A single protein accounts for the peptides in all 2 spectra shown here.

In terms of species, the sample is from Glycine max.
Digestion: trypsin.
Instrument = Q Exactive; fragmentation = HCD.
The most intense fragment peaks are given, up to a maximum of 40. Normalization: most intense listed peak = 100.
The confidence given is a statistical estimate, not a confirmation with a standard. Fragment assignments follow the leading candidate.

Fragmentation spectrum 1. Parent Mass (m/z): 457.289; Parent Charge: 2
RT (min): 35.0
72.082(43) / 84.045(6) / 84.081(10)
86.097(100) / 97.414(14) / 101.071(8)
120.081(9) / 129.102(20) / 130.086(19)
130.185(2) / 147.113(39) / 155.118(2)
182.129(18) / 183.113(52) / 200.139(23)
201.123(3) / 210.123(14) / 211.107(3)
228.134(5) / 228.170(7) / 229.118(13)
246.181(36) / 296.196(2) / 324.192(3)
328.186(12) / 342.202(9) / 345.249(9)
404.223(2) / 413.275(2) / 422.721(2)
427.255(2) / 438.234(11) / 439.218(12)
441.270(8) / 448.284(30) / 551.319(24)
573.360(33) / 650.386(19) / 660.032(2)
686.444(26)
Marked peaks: {"147.113": "y1 +K", "246.181": "y2 +V", "345.249": "y3 +V", "573.360": "y5 +DL", "686.444": "y6 +I", "228.134": "b2 +QV", "129.102": "y1-H2O", "130.086": "y1-NH3", "228.170": "y2-H2O", "210.123": "b2-H2O", "211.107": "b2-NH3", "324.192": "b3-NH3", "438.234": "b4-H2O", "439.218": "b4-NH3", "551.319": "b5-H2O", "650.386": "b6-H2O", "101.071": "a1", "200.139": "a2", "448.284": "parent-H2O++", "201.123": "ID-CO internal", "229.118": "ID internal", "328.186": "VID internal", "342.202": "IDL internal", "427.255": "DLVV internal", "441.270": "VIDL internal", "72.082": "Imm-V", "84.045": "Imm-Q-NH3", "84.081": "Imm-K-NH3", "86.097": "Imm-L/I"}
Candidate: QVIDLVVK - secure

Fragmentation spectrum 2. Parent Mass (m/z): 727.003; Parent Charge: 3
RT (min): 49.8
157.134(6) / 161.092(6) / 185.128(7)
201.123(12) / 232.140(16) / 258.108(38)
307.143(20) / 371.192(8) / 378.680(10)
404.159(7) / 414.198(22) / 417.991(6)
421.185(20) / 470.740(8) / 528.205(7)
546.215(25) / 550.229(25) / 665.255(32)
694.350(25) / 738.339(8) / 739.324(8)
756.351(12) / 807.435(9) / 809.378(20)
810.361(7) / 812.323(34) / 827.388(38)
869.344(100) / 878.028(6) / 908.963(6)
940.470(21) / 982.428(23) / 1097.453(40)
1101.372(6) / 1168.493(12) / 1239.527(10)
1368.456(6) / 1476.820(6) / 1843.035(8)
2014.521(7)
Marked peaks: {"307.143": "y2 +C[Carbamidomethyl]K", "421.185": "y3 +N", "550.229": "y4 +E", "665.255": "y5 +D", "812.323": "y6 +F", "869.344": "y7 +G", "982.428": "y8 +I", "1097.453": "y9 +D", "1168.493": "y10 +A", "1239.527": "y11 +A", "546.215": "b6", "756.351": "b8 +PL", "827.388": "b9 +A", "940.470": "b10 +I", "404.159": "y3-NH3", "528.205": "b6-H2O", "738.339": "b8-H2O", "739.324": "b8-NH3", "809.378": "b9-H2O", "810.361": "b9-NH3", "161.092": "a2", "157.134": "LA-CO internal", "185.128": "LA internal", "258.108": "AAD internal", "371.192": "IAAD internal"}
Candidate: TSGADNPLAIAADIGFDENC[Carbamidomethyl]K - secure

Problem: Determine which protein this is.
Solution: Uncharacterized protein (LOC100809384, A0A0R0J965).

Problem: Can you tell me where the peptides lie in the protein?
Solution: TSGADNPLAIAADIGFDENCK (120-140), QVIDLVVK (141-148).

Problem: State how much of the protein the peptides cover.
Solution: 29 of 319 residues; coverage 9%.